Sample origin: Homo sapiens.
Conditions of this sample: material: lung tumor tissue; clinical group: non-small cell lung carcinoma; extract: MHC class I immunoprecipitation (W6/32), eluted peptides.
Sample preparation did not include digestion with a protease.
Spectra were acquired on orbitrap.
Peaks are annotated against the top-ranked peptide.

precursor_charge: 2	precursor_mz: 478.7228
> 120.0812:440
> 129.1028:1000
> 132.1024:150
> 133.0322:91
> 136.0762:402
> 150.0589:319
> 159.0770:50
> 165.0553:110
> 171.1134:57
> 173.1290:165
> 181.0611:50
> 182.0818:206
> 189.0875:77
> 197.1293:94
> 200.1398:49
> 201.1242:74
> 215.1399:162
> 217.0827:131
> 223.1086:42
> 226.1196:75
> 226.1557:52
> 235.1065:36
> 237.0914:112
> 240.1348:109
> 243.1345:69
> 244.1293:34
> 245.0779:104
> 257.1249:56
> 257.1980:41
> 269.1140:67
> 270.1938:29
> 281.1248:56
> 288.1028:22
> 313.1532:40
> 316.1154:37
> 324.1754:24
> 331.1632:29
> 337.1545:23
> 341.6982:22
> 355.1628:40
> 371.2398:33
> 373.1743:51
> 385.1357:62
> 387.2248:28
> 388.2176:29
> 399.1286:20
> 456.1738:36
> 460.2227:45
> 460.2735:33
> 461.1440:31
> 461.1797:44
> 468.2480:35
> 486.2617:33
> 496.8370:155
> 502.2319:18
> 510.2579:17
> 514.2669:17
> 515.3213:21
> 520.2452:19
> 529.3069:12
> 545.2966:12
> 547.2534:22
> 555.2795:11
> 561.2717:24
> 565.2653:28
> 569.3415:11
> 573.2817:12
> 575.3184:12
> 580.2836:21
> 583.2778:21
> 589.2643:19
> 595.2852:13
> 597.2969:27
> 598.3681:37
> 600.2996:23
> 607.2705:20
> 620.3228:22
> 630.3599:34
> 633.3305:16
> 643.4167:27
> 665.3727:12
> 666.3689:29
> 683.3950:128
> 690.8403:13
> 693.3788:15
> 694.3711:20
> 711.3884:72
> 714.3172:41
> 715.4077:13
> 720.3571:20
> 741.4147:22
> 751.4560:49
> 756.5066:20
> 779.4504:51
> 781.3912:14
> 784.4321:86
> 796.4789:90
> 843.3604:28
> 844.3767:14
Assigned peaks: 120.0812 -> imm(F); 150.0589 -> y1; 215.1399 -> a2; 237.0914 -> y2; 243.1345 -> b2; 468.2480 -> b4-H2O; 486.2617 -> b4; 633.3305 -> b5; 714.3172 -> y6; 720.3571 -> b6; 843.3604 -> y7
Peptide call: LEKDFSSM (confidence 99%)
PTMs: none
Elemental formula: C41H65N9O15S
Calculated mass: 955.4321 Da
Error: -1.1 ppm
Explained intensity: 19%
Backbone bonds with an ion: 6 of 7
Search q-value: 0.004
Measured neutral mass: 955.431 Da
Order taken from the database: K3-D4